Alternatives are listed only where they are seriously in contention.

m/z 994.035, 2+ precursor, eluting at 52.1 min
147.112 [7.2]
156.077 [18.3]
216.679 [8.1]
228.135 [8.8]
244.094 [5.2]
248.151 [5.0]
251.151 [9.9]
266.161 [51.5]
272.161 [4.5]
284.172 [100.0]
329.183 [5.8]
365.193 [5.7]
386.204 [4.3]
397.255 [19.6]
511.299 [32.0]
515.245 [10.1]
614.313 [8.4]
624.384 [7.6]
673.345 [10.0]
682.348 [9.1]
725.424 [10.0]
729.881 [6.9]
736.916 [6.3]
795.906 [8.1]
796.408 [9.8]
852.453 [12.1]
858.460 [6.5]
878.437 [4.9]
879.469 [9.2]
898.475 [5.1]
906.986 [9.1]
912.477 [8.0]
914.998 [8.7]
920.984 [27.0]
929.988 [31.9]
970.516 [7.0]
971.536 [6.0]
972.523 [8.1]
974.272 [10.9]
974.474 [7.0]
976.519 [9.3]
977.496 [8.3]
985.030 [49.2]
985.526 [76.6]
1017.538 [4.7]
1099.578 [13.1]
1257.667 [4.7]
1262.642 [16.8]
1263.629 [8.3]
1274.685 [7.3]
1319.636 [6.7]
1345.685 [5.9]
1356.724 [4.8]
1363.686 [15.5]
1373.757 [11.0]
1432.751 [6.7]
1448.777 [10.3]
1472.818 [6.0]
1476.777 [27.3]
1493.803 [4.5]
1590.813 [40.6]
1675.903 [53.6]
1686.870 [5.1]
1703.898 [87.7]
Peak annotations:
y1: 147.112
y2: 284.172
y3: 397.255
y4: 511.299
y5: 624.384
y6: 725.424
y8: 1017.538
y10: 1274.685
y11: 1373.757
y12: 1472.818
y12^2: 736.916
y14^2: 858.460
y15^2: 914.998
b3: 272.161
b4: 386.204
b5: 515.245
b6: 614.313
b10: 1099.578
b11: 1262.642
b12: 1363.686
b12^2: 682.348
b13: 1476.777
b14: 1590.813
b14^2: 795.906
b15: 1703.898
b15^2: 852.453
b16^2: 920.984
y2-18: 266.161
y10-17: 1257.667
y11-17: 1356.724
b12-18: 1345.685
b12-18^2: 673.345
b13-18^2: 729.881
b15-17: 1686.870
b16-17^2: 912.477
a13: 1448.777
a15: 1675.903
precursor-18^2: 985.030
precursor-17^2: 985.526
internal IN: 228.135
internal NE: 244.094
internal IH: 251.151
internal TIN: 329.183
internal NIH: 365.193
b14^2 13C: 796.408
Possible sequences:
#1 SAINEVVTREYTINIHK, probability 99%
PTMs: none; Calculated monoisotopic mass: 1986.0534 Da; Explained intensity: 83%; Bond coverage: 14 of 16; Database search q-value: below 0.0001; Organism: Mus musculus; Measured neutral mass: 1986.055 Da

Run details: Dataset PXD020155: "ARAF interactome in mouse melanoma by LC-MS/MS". The biological material was derived from Mus musculus. Sample details: strain: NRAS-mutated mouse melanoma cells; material: cultured melanoma cells; medium: HAM F-12 with 10% fetal bovine serum; extract: anti-ARAF immunoprecipitation, on-bead tryptic digest. Digestion of the proteins employed trypsin. Instrument: Q Exactive HF-X, HCD.